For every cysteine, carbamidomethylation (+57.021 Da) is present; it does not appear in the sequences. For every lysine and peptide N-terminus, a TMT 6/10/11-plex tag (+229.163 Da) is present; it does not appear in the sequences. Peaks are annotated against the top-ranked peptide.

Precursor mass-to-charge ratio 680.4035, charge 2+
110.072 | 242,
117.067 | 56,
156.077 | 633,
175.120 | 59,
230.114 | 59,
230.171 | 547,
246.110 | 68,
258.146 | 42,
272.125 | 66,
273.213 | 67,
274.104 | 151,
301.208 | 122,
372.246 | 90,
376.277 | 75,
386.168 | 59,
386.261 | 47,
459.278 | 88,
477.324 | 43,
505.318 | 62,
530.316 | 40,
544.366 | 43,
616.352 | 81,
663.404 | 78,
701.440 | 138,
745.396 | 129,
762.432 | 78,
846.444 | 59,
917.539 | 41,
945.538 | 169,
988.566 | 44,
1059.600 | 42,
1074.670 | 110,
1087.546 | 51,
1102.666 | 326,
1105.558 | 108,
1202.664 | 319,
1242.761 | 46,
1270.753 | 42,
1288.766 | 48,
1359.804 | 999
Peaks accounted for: 258.146 y3, 988.566 y9, 1059.600 y10, 301.208 b1, 372.246 b2, 459.278 b3, 530.316 b4, 1102.666 b8, 1270.753 b10, 273.213 a1, 1074.670 a8, 1242.761 a10, 1359.804 precursor, 230.171 tag ion
Top candidate: AASAGTGKPAA - firm, 99%
Modifications: only the fixed ones | Molecular formula: C53[13C]8H104N14[15N]2O18 | Calculated monoisotopic mass: 1358.7924 Da | Precursor mass error: +0.1 ppm | Share of listed intensity explained: 47% | Backbone bonds with an ion: 6 of 10 | Cleavage: one end was not made by the enzyme | Order not fixed by the main ion series: G5-K8, P9-A10

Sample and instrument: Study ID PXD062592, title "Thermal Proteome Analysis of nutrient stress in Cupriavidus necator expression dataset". Species: Cupriavidus necator H16. Experimental condition: strain: H16; material: cells. The sample was digested using trypsin. MS instrument: Q Exactive. These are deconvoluted peaks, so an ion of higher charge, the precursor included, can appear at its 1+ m/z.